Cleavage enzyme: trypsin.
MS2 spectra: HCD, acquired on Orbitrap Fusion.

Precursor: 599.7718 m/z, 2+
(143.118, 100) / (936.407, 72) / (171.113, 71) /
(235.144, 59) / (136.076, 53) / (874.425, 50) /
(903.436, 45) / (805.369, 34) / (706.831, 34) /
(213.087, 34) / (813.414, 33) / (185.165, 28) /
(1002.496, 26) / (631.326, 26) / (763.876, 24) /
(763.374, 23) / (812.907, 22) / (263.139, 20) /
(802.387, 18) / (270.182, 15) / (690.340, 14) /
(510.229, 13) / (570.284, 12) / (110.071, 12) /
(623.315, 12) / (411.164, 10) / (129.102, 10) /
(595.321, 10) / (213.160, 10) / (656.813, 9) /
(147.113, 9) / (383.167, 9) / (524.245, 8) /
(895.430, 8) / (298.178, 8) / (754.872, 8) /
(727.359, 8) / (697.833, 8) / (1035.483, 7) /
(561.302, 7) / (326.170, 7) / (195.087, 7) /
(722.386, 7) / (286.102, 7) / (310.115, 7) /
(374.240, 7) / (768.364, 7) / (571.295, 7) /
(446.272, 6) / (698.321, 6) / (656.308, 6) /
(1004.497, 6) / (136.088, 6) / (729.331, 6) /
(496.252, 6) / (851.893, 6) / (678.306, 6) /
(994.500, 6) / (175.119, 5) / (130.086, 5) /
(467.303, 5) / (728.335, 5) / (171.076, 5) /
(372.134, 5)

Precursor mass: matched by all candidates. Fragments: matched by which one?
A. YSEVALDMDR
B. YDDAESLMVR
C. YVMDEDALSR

C, YVMDEDALSR.

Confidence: very strong, 99%
Fragment matches: 175.119 = y1 +R; 446.272 = y4 +ALS; 561.302 = y5 +D; 690.340 = y6 +E; 805.369 = y7 +D; 936.407 = y8 +M; 1035.483 = y9 +V; 263.139 = b2 +YV; 235.144 = a2; 136.076 = imm Y